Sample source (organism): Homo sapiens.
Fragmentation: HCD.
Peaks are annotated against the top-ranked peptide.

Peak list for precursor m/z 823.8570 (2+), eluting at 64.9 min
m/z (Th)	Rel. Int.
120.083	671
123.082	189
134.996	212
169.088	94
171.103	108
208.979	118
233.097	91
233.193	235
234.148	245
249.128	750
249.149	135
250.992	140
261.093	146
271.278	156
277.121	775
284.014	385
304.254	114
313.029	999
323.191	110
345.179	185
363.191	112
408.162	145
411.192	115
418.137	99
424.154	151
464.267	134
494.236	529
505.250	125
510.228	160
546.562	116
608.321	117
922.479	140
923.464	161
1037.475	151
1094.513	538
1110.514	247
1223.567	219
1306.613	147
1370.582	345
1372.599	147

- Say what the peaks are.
  120.083 immonium F, 233.097 ME-CO internal, 234.148 y2, 249.128 a2, 261.093 ME internal, 277.121 b2, 345.179 y3-H2O, 363.191 y3, 424.154 b3, 494.236 y4, 922.479 y8, 1037.475 y9, 1094.513 y10, 1223.567 y11, 1370.582 y12

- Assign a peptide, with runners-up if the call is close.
  FEM(+15.99)EGDSEVIMESK, 99%

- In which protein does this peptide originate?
  Protein FAM177A1 (FAM177A1, Q8N128), residues 192 to 205.

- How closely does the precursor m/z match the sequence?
  Error in ppm: +8.7 (calculated m/z 823.8498).

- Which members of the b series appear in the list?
  b2 and b3.

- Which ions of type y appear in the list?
  y2, y3, y4, y8, y9, y10, y11 and y12.